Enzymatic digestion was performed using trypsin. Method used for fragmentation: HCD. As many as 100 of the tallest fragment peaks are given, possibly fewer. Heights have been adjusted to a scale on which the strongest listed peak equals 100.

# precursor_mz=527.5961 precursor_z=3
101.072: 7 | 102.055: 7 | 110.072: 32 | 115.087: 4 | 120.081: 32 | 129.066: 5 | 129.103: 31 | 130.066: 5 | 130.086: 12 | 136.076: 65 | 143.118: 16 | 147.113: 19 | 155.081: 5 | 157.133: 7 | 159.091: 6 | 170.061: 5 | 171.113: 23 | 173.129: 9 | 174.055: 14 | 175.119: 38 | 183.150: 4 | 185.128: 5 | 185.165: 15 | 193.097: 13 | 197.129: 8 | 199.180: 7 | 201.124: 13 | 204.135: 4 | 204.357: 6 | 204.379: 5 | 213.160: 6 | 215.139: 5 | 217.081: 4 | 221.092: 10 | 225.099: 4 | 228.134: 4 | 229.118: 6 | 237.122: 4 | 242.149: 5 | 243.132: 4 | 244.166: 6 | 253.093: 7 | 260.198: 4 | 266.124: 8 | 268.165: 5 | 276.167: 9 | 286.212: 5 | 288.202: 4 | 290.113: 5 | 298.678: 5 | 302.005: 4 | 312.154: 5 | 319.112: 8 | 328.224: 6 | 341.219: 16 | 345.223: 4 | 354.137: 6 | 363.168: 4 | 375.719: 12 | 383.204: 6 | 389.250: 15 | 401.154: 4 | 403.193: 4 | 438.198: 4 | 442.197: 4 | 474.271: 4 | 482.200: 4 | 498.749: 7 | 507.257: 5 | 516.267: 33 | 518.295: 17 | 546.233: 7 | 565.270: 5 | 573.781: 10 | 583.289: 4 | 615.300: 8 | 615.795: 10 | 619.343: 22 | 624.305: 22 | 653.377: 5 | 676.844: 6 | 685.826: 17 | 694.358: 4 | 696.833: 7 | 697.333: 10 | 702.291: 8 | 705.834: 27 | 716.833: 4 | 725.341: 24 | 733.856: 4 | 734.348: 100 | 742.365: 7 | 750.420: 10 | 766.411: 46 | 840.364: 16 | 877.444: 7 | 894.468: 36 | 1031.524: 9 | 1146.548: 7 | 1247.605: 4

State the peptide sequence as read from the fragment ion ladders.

Taking the precursor at m/z 527.5961 with its charge of 3+, we get a neutral mass of 1579.766 Da.

y-ion ladder, read starting at the C-terminus, from H2O plus a proton (19.018):
y1 175.119: +156.101 = R
y2 276.167: +101.048 = T
y3 389.250: +113.083 = L/I
y4 518.295: +129.045 = E
y5 619.343: +101.048 = T
y6 766.411: +147.068 = F
y7 894.468: +128.057 = Q
y8 1031.524: +137.056 = H
y9 1146.548: +115.024 = D
y10 1247.605: +101.057 = T
The last y ion falls 333.17 short of MH+, which corresponds to a gap, left open

That gives {333.17}TDHQFTELTR; these steps do not settle the rest. L is written for L/I.

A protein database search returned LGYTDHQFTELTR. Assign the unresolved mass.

The gap of 333.17 is LGY, calculated 333.169.
The whole peptide comes to 1579.763 Da, against 1579.766 measured.

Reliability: confident, 99%
Matched peaks:
175.119: y1
276.167: y2
389.250: y3
518.295: y4
619.343: y5
766.411: y6
894.468: y7
1031.524: y8
516.267: y8(2+)
1146.548: y9
573.781: y9(2+)
1247.605: y10
624.305: y10(2+)
705.834: y11(2+)
734.348: y12(2+)
171.113: b2
877.444: y7-17
507.257: y8-18(2+)
565.270: y9-17(2+)
615.300: y10-18(2+)
615.795: y10-17(2+)
696.833: y11-18(2+)
725.341: y12-18(2+)
143.118: a2
193.097: internal-GY-28
197.129: internal-LT-18
215.139: internal-LT
217.081: internal-TD
221.092: internal-GY
225.099: internal-DH-28
243.132: internal-EL
253.093: internal-DH
266.124: internal-HQ
482.200: internal-TDHQ
101.072: imm Q
102.055: imm E
110.072: imm H
120.081: imm F
136.076: imm Y
697.333: y11-18(2+) iso1